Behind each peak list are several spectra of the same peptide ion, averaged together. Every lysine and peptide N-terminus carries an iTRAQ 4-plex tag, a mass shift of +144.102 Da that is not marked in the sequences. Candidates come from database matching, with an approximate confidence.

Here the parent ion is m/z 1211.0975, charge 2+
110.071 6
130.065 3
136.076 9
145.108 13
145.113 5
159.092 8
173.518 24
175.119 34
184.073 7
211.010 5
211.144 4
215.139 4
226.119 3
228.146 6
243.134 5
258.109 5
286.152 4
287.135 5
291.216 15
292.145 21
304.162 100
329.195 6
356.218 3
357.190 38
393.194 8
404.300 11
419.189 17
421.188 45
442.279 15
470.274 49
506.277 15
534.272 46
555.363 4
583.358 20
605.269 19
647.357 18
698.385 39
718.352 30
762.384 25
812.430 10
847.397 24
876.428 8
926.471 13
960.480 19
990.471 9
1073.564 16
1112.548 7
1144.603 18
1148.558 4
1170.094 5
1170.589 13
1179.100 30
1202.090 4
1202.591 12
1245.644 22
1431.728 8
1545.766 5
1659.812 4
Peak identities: 175.119 is y1 +R, 304.162 is y2 +E, 419.189 is y3 +D, 605.269 is y4 +W, 718.352 is y5 +L, 847.397 is y6 +E, 960.480 is y7 +L, 1073.564 is y8 +L, 1144.603 is y9 +A, 1245.644 is y10 +T, 1431.728 is y11 +W, 1545.766 is y12 +N, 1659.812 is y13 +N, 292.145 is b1 +M[Oxidation], 421.188 is b2 +E, 534.272 is b3 +I, 647.357 is b4 +L, 762.384 is b5 +D, 876.428 is b6 +N, 990.471 is b7 +N, 286.152 is y2-H2O, 287.135 is y2-NH3, 357.190 is b2-CH4SO, 470.274 is b3-CH4SO, 583.358 is b4-CH4SO, 698.385 is b5-CH4SO, 812.430 is b6-CH4SO, 926.471 is b7-CH4SO, 1112.548 is b8-CH4SO, 393.194 is a2, 506.277 is a3, 1179.100 is p-CH4SO²⁺, 1202.090 is p-H2O²⁺, 1202.591 is p-NH3²⁺, 215.139 is int(EI-CO), 243.134 is int(EI), 356.218 is int(EIL), 159.092 is Imm-W, 145.108 is intact tag
Sequences that fit:
* M[Oxidation]EILDNNWTALLELWDER [99%]
PTMs: oxidation on M1 | Intensity explained: 84%

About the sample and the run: The sample was taken from Plasmodium falciparum. Fragmentation method: HCD.